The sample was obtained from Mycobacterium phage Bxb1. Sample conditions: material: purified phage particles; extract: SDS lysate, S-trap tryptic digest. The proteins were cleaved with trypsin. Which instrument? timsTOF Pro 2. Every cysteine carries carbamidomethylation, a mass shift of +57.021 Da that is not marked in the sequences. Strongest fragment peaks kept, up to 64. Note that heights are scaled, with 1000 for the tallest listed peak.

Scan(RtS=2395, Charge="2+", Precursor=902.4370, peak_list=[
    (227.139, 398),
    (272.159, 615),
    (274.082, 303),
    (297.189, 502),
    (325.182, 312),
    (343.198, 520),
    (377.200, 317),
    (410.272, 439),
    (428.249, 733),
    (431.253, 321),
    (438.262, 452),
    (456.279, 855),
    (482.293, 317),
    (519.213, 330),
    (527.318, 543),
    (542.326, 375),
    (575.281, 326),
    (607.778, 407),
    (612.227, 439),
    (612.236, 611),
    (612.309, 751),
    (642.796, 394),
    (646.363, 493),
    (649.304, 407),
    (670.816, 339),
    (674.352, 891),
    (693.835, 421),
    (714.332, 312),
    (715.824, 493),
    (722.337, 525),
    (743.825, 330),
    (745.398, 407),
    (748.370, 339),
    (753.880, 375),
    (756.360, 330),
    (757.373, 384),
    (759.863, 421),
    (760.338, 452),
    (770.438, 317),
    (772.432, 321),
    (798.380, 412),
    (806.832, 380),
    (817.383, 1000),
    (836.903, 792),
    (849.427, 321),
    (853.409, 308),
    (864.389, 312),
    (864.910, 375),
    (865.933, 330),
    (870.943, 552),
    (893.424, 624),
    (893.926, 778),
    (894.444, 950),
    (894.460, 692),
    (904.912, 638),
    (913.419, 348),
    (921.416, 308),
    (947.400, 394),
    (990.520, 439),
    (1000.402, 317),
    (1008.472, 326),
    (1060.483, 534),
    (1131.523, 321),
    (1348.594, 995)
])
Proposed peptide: VATAIAM(+15.99)AFDNAALHGTN
Chance of being right: 99%
Modifications: oxidation on M7
Elemental formula: C77H122N22O26S
Monoisotopic mass: 1802.8621 Da
Precursor error: -1.5 ppm
Matched intensity: 33%
Protein's organism: Mycobacterium phage
Neutral mass: 1802.859 Da
Cleavage: one end was not made by the enzyme
Residues whose order the peaks leave open: V1-A2, F9-A12, A13-H15, G16-N18
Fragment ions: 272.159: b(3) | 325.182: b(4)-H2O | 343.198: b(4) | 456.279: b(5) | 527.318: b(6) | 612.309: y(6) | 646.363: a(7) | 674.352: b(7) | 722.337: y(14)-H2O^2 | 745.398: b(8) | 748.370: b(15)-H2O^2 | 757.373: b(15)^2 | 817.383: y(16)^2 | 893.424: prec-H2O^2 | 893.926: prec-NH3^2 | 1348.594: y(13)